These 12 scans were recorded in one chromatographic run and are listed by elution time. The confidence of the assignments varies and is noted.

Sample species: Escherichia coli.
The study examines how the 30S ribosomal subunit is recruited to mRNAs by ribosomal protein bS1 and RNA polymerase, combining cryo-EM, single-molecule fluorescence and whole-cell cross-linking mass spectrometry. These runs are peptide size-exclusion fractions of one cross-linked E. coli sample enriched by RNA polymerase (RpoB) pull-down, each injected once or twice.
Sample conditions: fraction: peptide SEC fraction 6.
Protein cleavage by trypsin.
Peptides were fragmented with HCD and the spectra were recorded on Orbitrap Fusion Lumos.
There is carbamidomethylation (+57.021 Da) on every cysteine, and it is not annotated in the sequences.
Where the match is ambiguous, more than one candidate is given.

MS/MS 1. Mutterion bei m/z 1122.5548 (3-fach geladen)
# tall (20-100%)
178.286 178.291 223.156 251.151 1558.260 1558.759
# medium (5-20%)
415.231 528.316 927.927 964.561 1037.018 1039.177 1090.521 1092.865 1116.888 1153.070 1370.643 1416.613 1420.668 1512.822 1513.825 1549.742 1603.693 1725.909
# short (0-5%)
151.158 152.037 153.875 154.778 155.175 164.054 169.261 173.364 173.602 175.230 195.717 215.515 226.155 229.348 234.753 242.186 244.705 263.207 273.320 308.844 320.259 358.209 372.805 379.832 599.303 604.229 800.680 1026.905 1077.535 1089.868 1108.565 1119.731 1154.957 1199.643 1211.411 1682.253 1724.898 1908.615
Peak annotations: {"358.21": "y4", "415.23": "y5", "528.32": "y6", "964.56": "y10", "1512.82": "y15", "1724.90": "y17", "1558.26": "y29^2", "1039.18": "y29^3", "251.15": "b2", "1416.61": "b12", "1549.74": "y29-NH3^2", "223.16": "a2", "1116.89": "precursor-NH3^3", "604.23": "int PDEFD", "1513.83": "y15 13C", "1558.76": "y29^2 13C", "1725.91": "y17 13C"}
Call: HLPDEFDDYVANPKPN(deam)GYQSIHTVVLGPGGK (fairly confident, 90%)
PTMs: deamidation on N16; Bonds covered: 8 of 30; Precursor neutral mass: 3364.643 Da

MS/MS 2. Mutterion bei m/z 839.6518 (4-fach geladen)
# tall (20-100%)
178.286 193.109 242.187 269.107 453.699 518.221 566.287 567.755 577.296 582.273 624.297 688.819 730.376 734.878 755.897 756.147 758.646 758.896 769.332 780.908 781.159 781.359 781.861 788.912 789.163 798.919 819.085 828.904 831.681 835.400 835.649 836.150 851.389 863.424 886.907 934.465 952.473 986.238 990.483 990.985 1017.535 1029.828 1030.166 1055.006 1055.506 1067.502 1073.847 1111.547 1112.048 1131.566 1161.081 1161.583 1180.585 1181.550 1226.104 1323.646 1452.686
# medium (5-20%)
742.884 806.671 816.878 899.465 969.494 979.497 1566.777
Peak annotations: {"952.47": "y7", "1067.50": "y8", "1180.59": "y9", "1323.65": "y10", "1452.69": "y11", "990.48": "y17^2", "1055.01": "y18^2", "1111.55": "y19^2", "1161.08": "y20^2", "1029.83": "y28^3", "269.11": "b2", "769.33": "b8", "453.70": "b9^2", "518.22": "b10^2", "567.76": "b11^2", "624.30": "b12^2", "688.82": "b13^2", "781.36": "b15^2", "816.88": "b16^2", "934.47": "y7-H2O", "851.39": "b17-H2O^2", "886.91": "b18-H2O^2", "835.40": "precursor-NH3^4", "781.86": "b15^2 13C", "835.65": "precursor-NH3^4 13C", "990.99": "y17^2 13C", "1055.51": "y18^2 13C", "1112.05": "y19^2 13C", "1161.58": "y20^2 13C"}
Call: HMTADAAAHEVIEGQASALEE(me)LDDEYLKER (doubtful, 35%)
Precursor neutral mass: 3354.578 Da

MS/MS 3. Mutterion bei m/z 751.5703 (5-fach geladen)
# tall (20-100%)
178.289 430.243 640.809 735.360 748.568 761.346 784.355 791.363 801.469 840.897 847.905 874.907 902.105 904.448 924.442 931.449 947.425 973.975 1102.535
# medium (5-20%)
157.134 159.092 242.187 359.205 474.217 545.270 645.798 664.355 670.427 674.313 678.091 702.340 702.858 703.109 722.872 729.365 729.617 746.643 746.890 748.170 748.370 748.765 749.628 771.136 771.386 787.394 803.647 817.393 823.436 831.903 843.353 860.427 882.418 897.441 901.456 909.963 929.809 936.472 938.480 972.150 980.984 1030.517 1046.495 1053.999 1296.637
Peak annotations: {"359.21": "y3", "430.24": "y4", "545.27": "y5", "674.31": "y6", "761.35": "y7", "947.43": "y8", "474.22": "y8^2", "1046.50": "y9", "1296.64": "y11", "817.39": "y14^2", "874.91": "y15^2", "924.44": "y16^2", "973.98": "y17^2", "1030.52": "y18^2", "664.36": "b5", "640.81": "b10^2", "791.36": "b12^2", "847.91": "b13^2", "904.45": "b14^2", "936.47": "b23^3", "748.17": "precursor-NH3^5", "159.09": "imm W", "748.37": "precursor-NH3^5 13C", "748.57": "precursor-NH3^5 13C2", "748.77": "precursor-NH3^5 13C3"}
Call: QRLEHLCE(me)AEWDLLVVDEAHHLVWSEDAPSR (tentative, 40%); or QRLEHLCEAE(me)WDLLVVDEAHHLVWSEDAPSR (tentative, 40%)
Same sequence; the site is what is uncertain.
Precursor neutral mass: 3752.815 Da

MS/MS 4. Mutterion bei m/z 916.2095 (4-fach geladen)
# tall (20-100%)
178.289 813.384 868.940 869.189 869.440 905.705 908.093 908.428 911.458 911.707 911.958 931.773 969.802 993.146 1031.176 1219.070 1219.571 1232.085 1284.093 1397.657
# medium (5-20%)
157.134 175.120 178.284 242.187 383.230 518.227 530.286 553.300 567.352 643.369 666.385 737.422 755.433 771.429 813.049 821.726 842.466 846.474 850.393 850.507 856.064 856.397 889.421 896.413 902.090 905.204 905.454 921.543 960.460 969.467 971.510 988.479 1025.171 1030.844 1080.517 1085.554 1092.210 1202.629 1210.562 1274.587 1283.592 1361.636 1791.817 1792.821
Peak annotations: none
Call: no confident match
Precursor neutral mass: 3660.809 Da

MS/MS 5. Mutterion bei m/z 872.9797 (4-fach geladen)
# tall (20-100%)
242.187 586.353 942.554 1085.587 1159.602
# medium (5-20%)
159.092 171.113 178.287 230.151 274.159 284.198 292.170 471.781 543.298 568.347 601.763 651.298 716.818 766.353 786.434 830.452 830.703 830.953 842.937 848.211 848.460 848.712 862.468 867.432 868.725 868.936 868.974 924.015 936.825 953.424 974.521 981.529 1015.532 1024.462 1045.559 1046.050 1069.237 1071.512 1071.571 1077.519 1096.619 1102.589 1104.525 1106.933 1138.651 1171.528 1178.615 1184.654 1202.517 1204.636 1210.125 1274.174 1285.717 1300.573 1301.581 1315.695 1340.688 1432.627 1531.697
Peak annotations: {"942.55": "y8", "471.78": "y8^2", "586.35": "y10^2", "786.43": "y14^2", "924.02": "y16^2", "981.53": "y17^2", "1046.05": "y18^2", "1102.59": "y19^2", "1204.64": "y21^2", "1340.69": "y23^2", "936.83": "y24^3", "974.52": "y25^3", "1045.56": "y27^3", "1069.24": "y28^3", "1106.93": "y29^3", "830.45": "y29^4", "848.21": "y30^4", "171.11": "b2", "284.20": "b3", "568.35": "b6", "1138.65": "b11", "1285.72": "b12", "1159.60": "b21^2", "1210.13": "b22^2", "1274.17": "b23^2", "242.19": "y2-H2O", "868.73": "precursor-NH3^4", "830.70": "y29^4 13C", "830.95": "y29^4 13C2", "848.46": "y30^4 13C", "848.71": "y30^4 13C2", "868.97": "precursor-NH3^4 13C"}
Call: VAIANVLKE(me)EGFIEDFKVEGDTKPELELTLK (tentative, 45%); or VAIANVLKEE(me)GFIEDFKVEGDTKPELELTLK (tentative, 45%)
Same sequence; the site is what is uncertain.
Precursor neutral mass: 3487.890 Da

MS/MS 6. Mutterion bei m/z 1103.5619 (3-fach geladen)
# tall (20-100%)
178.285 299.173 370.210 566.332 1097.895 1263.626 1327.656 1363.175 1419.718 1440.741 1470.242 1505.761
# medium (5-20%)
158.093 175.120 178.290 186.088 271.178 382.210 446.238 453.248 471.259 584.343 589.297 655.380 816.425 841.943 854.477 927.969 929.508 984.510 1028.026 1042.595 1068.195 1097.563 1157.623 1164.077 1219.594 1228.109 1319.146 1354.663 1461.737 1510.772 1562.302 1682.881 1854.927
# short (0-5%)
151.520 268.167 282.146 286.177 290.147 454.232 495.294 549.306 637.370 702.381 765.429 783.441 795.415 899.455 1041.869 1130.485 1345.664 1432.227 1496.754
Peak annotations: {"175.12": "y1", "290.15": "y2", "446.24": "y4", "589.30": "y5", "702.38": "y6", "816.43": "y7", "929.51": "y8", "1042.60": "y9", "1157.62": "y10", "1440.74": "y13", "1682.88": "y15", "841.94": "y15^2", "899.46": "y16^2", "1854.93": "y17", "927.97": "y17^2", "984.51": "y18^2", "1028.03": "y19^2", "1164.08": "y21^2", "1228.11": "y22^2", "1263.63": "y23^2", "1327.66": "y24^2", "1363.18": "y25^2", "1419.72": "y26^2", "1470.24": "y27^2", "1505.76": "y28^2", "1562.30": "y29^2", "1041.87": "y29^3", "186.09": "b2", "299.17": "b3", "370.21": "b4", "471.26": "b5", "584.34": "b6", "655.38": "b7", "783.44": "b8", "854.48": "b9", "1432.23": "b27^2", "1219.59": "y22-NH3^2", "1319.15": "y24-NH3^2", "1354.66": "y25-NH3^2", "1461.74": "y27-NH3^2", "1496.75": "y28-H2O^2", "282.15": "b3-NH3", "453.25": "b5-H2O", "454.23": "b5-NH3", "566.33": "b6-H2O", "637.37": "b7-H2O", "765.43": "b8-H2O", "158.09": "a2", "271.18": "a3", "1097.56": "precursor-H2O^3", "1097.90": "precursor-NH3^3", "268.17": "int LAT-H2O", "286.18": "int LAT"}
Call: NALATIAQAQEE(me)SLGDNKPADDLLNLE(me)GVDR (tentative, 45%); or NALATIAQAQE(me)ESLGDNKPADDLLNLE(me)GVDR (tentative, 45%)
Same sequence; the site is what is uncertain.
Precursor neutral mass: 3307.664 Da

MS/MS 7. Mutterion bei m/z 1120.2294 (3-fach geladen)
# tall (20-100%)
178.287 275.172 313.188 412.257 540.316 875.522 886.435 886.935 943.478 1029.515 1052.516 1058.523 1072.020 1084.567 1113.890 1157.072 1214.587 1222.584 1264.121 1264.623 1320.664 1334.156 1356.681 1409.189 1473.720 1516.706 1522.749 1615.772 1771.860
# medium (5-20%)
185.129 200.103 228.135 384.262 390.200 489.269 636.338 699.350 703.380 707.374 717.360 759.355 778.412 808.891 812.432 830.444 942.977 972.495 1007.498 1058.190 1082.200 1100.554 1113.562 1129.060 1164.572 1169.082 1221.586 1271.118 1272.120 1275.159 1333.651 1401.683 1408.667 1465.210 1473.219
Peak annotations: none
Call: unidentified
Precursor neutral mass: 3357.666 Da

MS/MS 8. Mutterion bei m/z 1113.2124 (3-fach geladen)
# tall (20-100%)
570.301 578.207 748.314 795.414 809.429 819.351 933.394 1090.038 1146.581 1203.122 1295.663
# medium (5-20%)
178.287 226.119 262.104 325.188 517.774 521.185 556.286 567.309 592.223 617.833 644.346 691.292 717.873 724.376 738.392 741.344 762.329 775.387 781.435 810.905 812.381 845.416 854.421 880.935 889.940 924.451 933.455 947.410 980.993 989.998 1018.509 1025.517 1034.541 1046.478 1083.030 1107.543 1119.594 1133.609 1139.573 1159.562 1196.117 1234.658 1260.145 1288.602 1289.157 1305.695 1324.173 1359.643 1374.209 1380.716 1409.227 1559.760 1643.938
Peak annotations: {"262.10": "y2", "521.19": "y5", "578.21": "y6", "691.29": "y7", "748.31": "y8", "819.35": "y9", "933.39": "y10", "1046.48": "y11", "1159.56": "y12", "1288.60": "y13", "1359.64": "y14", "1559.76": "y16", "570.30": "b6", "738.39": "b8", "809.43": "b9", "1034.54": "b11", "517.77": "b11^2", "1133.61": "b12", "567.31": "b12^2", "1234.66": "b13", "617.83": "b13^2", "1305.70": "b14", "717.87": "b15^2", "775.39": "b16^2", "810.91": "b17^2", "854.42": "b18^2", "889.94": "b19^2", "933.46": "b20^2", "990.00": "b21^2", "1025.52": "b22^2", "1090.04": "b23^2", "1146.58": "b24^2", "1203.12": "b25^2", "1260.15": "b26^2", "1295.66": "b27^2", "1324.17": "b28^2", "1380.72": "b29^2", "1409.23": "b30^2", "644.35": "b14-H2O^2", "845.42": "b18-H2O^2", "880.94": "b19-H2O^2", "924.45": "b20-H2O^2", "980.99": "b21-H2O^2", "781.44": "a9", "1107.54": "precursor-NH3^3", "226.12": "int PQ", "325.19": "int PQV"}
Call: RAAGE(me)APAAPQVTAEDASASLAELLNAGLGGSDNE (tentative, 55%); or R(me)AAGEAPAAPQVTAEDASASLAELLNAGLGGSDNE (doubtful, 25%)
Same sequence; the site is what is uncertain.
Precursor neutral mass: 3336.615 Da

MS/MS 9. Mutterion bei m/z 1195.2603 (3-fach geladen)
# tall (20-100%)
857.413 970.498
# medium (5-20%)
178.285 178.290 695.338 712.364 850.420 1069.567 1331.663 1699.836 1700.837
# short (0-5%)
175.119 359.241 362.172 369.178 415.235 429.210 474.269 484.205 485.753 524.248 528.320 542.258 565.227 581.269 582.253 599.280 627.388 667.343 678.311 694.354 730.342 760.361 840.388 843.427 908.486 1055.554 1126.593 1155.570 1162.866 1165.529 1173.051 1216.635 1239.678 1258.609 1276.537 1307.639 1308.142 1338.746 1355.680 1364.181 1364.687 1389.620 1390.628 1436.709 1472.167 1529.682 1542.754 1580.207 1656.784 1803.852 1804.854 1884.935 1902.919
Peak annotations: none
Call: no confident match
Precursor neutral mass: 3582.759 Da

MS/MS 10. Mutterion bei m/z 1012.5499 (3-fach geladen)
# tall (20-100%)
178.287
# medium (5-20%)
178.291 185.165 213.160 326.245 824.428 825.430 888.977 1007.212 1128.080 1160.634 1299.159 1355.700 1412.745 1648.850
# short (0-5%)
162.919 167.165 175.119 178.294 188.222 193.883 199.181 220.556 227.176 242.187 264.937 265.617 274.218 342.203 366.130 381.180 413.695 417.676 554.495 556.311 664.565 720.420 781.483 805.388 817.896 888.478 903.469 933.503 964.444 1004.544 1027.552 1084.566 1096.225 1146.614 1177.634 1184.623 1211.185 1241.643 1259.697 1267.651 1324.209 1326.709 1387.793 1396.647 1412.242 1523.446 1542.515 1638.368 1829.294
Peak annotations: {"381.18": "y3", "1177.63": "y11", "1648.85": "y16", "888.98": "y17^2", "1084.57": "y20^2", "1128.08": "y21^2", "1184.62": "y22^2", "1241.64": "y23^2", "1299.16": "y24^2", "1355.70": "y25^2", "1412.24": "y26^2", "213.16": "b2", "326.25": "b3", "781.48": "b7", "1146.61": "b10", "1259.70": "b11", "1387.79": "b12", "185.17": "a2", "342.20": "int LLD", "366.13": "int SDY", "1412.75": "y26^2 13C"}
Call: VLLLDNLSDYIKPGMSVEAIQ(deam)GIIASM(ox)K (leaning, 75%); or VLLLDNLSDYIKPGM(ox)SVEAIQ(deam)GIIASMK (doubtful, 5%)
Same sequence; the site is what is uncertain.
Precursor neutral mass: 3034.628 Da

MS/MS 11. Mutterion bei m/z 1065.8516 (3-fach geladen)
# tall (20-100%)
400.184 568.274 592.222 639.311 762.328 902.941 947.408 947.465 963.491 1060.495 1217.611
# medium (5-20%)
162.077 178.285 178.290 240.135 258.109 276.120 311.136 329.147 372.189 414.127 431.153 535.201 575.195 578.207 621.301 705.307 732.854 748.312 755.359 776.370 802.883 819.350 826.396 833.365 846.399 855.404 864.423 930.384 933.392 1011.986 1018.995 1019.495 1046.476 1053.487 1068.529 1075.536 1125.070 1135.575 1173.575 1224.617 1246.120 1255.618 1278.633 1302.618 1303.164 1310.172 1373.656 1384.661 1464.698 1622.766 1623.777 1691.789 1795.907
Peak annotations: {"162.08": "y1", "276.12": "y2", "535.20": "y5", "592.22": "y6", "705.31": "y7", "762.33": "y8", "833.37": "y9", "947.41": "y10", "1060.50": "y11", "1173.58": "y12", "1302.62": "y13", "1373.66": "y14", "329.15": "b4", "400.18": "b5", "568.27": "b7", "639.31": "b8", "864.42": "b10", "963.49": "b11", "1135.58": "b13", "1278.63": "b14", "1464.70": "b16", "1622.77": "b18", "258.11": "y2-H2O", "575.20": "y6-NH3", "930.38": "y10-NH3", "311.14": "b4-H2O", "621.30": "b8-H2O", "1691.79": "b19-H2O", "372.19": "a5", "240.14": "int APA", "1623.78": "b18 13C"}
Call: AAGEAPAAPQVTAE(me)DASASLAELLNAGLGGSDNE(me) (fairly confident, 85%)
PTMs: methylation on E14 and methylation on E34; Bonds covered: 22 of 33; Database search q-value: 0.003; Precursor neutral mass: 3194.533 Da

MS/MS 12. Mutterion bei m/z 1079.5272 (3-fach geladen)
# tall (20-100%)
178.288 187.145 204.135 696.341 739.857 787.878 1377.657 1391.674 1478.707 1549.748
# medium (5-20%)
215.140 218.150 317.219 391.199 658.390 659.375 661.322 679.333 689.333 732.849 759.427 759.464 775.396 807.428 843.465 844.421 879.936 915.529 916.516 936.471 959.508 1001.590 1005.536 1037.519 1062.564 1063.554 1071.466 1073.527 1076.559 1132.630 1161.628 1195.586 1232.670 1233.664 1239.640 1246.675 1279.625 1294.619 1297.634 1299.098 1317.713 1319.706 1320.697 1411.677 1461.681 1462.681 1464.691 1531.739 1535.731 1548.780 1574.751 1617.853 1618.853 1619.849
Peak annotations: none
Call: no confident match
Precursor neutral mass: 3235.560 Da